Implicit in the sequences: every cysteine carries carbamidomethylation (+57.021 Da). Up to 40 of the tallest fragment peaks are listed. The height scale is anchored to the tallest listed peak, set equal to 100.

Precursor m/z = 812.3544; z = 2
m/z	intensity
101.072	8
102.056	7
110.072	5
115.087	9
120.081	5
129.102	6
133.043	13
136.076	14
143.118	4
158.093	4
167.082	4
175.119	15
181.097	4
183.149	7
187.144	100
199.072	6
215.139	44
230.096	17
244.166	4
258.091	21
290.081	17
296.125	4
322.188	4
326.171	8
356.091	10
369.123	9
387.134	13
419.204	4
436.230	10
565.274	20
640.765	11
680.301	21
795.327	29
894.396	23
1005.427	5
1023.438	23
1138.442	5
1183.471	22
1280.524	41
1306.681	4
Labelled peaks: y1 at 175.119, y2 at 322.188, y3 at 436.230, y4 at 565.274, y5 at 680.301, y6 at 795.327, y7 at 894.396, y8 at 1023.438, y9 at 1183.471, y10 at 1280.524, y10 2+ at 640.765, b2 at 215.139, y1-NH3 at 158.093, y3-NH3 at 419.204, y8-H2O at 1005.427, b3-H2O at 326.171, a2 at 187.144, internal PC-CO at 230.096, internal PC at 258.091, internal CE at 290.081, internal EPC-H2O at 369.123, internal EPC at 387.134, imm E at 102.056, imm F at 120.081, imm C(cam) at 133.043
Shortlist: {"TLEPCEVDDENFR": "very high, 99%"}
Molecular formula: C67H102N18O27S; Share of listed intensity explained: 84%; Cleavages seen: 11 of 12; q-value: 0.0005; Protein match: Monocyte differentiation antigen CD14 (CD14, Q9TTT3); Taxon: Equus caballus; Measured neutral mass: 1622.694 Da; Order not shown by the fragments: T1-L2

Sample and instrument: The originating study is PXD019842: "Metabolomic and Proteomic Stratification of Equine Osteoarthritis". The sample is from Equus caballus. The sample: material: synovial fluid; extract: native (no depletion). Cleaved with trypsin. Run on Q Exactive.